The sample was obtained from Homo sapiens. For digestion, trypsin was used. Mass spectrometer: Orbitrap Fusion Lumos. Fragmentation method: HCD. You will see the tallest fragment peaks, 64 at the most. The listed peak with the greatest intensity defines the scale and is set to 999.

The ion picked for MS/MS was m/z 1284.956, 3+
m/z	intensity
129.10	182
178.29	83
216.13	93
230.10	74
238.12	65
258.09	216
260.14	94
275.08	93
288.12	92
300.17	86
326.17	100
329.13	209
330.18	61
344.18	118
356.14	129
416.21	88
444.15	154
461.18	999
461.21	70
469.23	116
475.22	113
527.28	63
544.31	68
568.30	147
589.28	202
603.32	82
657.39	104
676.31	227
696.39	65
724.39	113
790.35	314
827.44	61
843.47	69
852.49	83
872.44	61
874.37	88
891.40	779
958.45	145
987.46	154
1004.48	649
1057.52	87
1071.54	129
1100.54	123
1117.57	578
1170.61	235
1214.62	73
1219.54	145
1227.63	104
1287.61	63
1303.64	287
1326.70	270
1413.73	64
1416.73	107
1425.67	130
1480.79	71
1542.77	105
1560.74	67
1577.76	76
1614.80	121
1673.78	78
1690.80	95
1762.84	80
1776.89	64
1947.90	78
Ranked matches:
* ITEMKPEELVGVSEAYEDAANC[Carbamidomethyl]LWLLTNSKPC[Carbamidomethyl]AN, 90%
Mods: carbamidomethylation on C22 and carbamidomethylation on C32; Elemental formula: C166H262N42O57S3; Matched intensity: 79%; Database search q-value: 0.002; Neutral mass: 3851.846 Da; Specificity: one end was not made by the enzyme
Explained peaks: 461.18 (y4); 589.28 (y5); 676.31 (y6); 790.35 (y7); 891.40 (y8); 1004.48 (y9); 1117.57 (y10); 1303.64 (y11); 1416.73 (y12); 1690.80 (y14); 1947.90 (y17); 344.18 (b3); 475.22 (b4); 603.32 (b5); 958.45 (b8); 1071.54 (b9); 1170.61 (b10); 1227.63 (b11); 1326.70 (b12); 1413.73 (b13); 1542.77 (b14); 444.15 (y4-NH3); 874.37 (y8-NH3); 987.46 (y9-NH3); 1100.54 (y10-NH3); 1673.78 (y14-NH3); 326.17 (b3-H2O); 216.13 (int(SK)); 230.10 (int(PC[Carbamidomethyl]-CO)); 258.09 (int(PC[Carbamidomethyl])); 260.14 (int(MK)); 275.08 (int(NC[Carbamidomethyl])); 288.12 (int(SEA)); 300.17 (int(LW)); 329.13 (int(PC[Carbamidomethyl]A)); 330.18 (int(NSK)); 356.14 (int(PEE)); 416.21 (int(LTNS)); 469.23 (int(PEEL)); 568.30 (int(PEELV))